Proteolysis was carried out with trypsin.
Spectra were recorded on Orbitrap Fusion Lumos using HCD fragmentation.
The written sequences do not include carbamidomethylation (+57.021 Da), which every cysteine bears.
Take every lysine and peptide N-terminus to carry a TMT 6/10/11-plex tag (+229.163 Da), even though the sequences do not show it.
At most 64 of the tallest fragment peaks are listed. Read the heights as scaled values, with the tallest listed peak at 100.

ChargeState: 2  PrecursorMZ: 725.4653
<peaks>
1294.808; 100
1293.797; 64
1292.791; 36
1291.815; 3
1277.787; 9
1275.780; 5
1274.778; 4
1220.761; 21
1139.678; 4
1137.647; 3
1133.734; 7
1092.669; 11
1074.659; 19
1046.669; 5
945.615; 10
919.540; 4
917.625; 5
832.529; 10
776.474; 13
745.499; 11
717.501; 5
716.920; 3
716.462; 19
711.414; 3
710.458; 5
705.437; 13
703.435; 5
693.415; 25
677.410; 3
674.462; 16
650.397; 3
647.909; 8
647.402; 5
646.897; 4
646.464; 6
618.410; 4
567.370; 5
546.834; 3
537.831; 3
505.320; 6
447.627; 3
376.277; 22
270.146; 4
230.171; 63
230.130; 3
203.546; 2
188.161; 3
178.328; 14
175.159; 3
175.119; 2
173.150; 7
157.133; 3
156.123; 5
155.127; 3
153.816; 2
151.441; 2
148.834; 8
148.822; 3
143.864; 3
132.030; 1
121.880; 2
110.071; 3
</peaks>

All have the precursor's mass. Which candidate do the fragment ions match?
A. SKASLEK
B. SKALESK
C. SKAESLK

The answer is SKASLEK, option A. Matched b and y fragment ions: 13 for A, 9 for B and 9 for C.

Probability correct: 99%
Peak annotations: 376.277 -> y1 | 505.320 -> y2 | 618.410 -> y3 | 705.437 -> y4 | 776.474 -> y5 | 1133.734 -> y6 | 567.370 -> y6^2 | 674.462 -> b2 | 745.499 -> b3 | 832.529 -> b4 | 945.615 -> b5 | 1074.659 -> b6 | 537.831 -> b6^2 | 646.464 -> a2 | 717.501 -> a3 | 917.625 -> a5 | 1046.669 -> a6 | 716.462 -> parent-H2O^2 | 230.171 -> intact tag